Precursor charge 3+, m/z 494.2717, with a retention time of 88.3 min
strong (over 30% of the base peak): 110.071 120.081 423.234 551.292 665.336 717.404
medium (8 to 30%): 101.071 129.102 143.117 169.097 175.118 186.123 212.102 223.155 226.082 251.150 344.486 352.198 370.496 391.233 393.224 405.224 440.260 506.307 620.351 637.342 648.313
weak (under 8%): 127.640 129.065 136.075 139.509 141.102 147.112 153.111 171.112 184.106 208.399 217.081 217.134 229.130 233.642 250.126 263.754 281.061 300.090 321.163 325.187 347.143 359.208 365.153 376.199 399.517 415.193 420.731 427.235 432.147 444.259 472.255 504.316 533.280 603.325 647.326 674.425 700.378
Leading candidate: HLTAQNVPNLFAR
Est. probability: 99%
Molecular formula: C66H105N21O18 | Calculated mass: 1479.7946 Da | Precursor mass error: -0.9 ppm | Explained intensity: 71% | Bond coverage: 10 of 12 | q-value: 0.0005 | Measured neutral mass: 1479.793 Da | Order not shown by the fragments: H1-L2, F11-A12
Fragment ions:
717.404: y(6)
665.336: b(6)
551.292: b(5)
120.081: imm F
423.234: b(4)
110.071: imm H
212.102: int. PN
175.118: y(1)
620.351: y(5)
251.150: b(2)
393.224: y(3)
506.307: y(4)
223.155: a(2)
405.224: b(4)-H2O
101.071: imm Q
352.198: b(3)
637.342: a(6)
648.313: b(6)-NH3
603.325: y(5)-NH3
359.208: y(6)(2+)
647.326: b(6)-H2O
700.378: y(6)-NH3
533.280: b(5)-H2O
472.255: int. PNLF
325.187: int. PNL
376.199: y(3)-NH3
184.106: int. PN-CO
229.130: y(2)-NH3
415.193: int. TAQN

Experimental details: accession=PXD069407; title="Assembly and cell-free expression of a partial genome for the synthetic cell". A multicistronic plasmid carrying several genes relevant to a synthetic cell, forming a partial minimal genome, was expressed in the recombinant PURE cell-free system. Sample conditions: material: cell-free expression reaction (PURE system); time: 16 h at 37 °C; extract: tryptic digest. Cleaved with trypsin. Spectrometer: Q Exactive.